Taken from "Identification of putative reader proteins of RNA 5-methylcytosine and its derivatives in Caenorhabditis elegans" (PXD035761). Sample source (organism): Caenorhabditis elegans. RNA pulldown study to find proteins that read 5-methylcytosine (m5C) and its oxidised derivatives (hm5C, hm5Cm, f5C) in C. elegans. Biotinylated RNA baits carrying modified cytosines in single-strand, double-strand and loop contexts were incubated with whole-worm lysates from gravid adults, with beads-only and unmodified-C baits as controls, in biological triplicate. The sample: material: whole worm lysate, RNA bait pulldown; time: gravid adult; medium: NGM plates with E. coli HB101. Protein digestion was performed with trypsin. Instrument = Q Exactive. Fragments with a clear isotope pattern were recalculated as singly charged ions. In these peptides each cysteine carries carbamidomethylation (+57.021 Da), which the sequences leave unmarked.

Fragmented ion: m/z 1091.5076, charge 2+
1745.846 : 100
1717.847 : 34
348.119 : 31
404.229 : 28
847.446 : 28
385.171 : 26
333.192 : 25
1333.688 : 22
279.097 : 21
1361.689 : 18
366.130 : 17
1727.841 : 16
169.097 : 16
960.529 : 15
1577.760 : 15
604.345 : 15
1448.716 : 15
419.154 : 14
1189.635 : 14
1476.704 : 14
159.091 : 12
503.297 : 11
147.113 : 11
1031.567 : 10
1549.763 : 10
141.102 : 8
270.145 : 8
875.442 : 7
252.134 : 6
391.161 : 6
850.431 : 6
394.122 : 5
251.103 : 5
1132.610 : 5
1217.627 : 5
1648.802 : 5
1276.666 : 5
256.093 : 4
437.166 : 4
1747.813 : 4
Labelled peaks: 141.102 [internal AP-CO], 147.113 [y1], 159.091 [immonium W], 169.097 [internal AP], 251.103 [a2], 279.097 [b2], 333.192 [y2], 348.119 [b3-H2O], 366.130 [b3], 404.229 [y3], 419.154 [b4-H2O], 437.166 [b4], 503.297 [y4], 604.345 [y5], 847.446 [y7], 960.529 [y8], 1031.567 [y9], 1132.610 [y10], 1189.635 [y11], 1276.666 [y12], 1333.688 [y13], 1448.716 [y14], 1577.760 [y15], 1648.802 [y16], 1727.841 [y17-H2O], 1745.846 [y17]
Top hit: YDSAPAT[+27.9949]DGSGTALGWTVAWK
Certainty: 0.85
Close rivals: something unlisted, probability 0.15
PTMs: formylation on T7; Formula: C98H140N24O33; Calculated mass: 2181.0015 Da; Mass error: -0.4 ppm; Cleavages seen: 18 of 20; Observed mass: 2181.001 Da